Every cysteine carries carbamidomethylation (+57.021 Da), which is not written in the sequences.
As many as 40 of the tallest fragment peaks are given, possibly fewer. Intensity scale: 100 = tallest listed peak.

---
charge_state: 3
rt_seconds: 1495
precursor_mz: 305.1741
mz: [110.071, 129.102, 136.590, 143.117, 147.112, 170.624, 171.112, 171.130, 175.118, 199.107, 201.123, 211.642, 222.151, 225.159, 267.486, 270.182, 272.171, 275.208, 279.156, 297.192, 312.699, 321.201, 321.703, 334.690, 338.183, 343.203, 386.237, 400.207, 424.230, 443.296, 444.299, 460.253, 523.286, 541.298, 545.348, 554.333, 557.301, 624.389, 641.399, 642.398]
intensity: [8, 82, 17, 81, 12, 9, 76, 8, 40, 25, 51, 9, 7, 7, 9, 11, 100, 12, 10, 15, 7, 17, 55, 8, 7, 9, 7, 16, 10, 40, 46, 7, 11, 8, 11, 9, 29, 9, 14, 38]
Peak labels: y(1) = 175.118; y(2) = 272.171; y(2) 2+ = 136.590; y(4) = 460.253; y(5) = 557.301; y(5) 2+ = 279.156; y(6) 2+ = 343.203; b(5) = 541.298; y(6)-NH3 2+ = 334.690; b(5)-H2O = 523.286; a(2) = 201.123
Hits:
1. DLKPSTPR (99%)
Molecular formula: C39H68N12O13
Calculated mass: 912.5029 Da
Share of listed intensity explained: 31%
Cleavages seen: 6 of 7
Measured neutral mass: 912.500 Da
Order not shown by the fragments: D1-L2

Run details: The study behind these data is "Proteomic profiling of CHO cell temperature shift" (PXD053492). The specimen is from Cricetulus griseus. Sample details: strain: CHO-K1 (monoclonal antibody producing); material: cells; medium: SFM-II; treatment: temperature shift to 31 °C. Digestion protease: trypsin. The spectra come from Orbitrap Eclipse, and fragmentation was by HCD.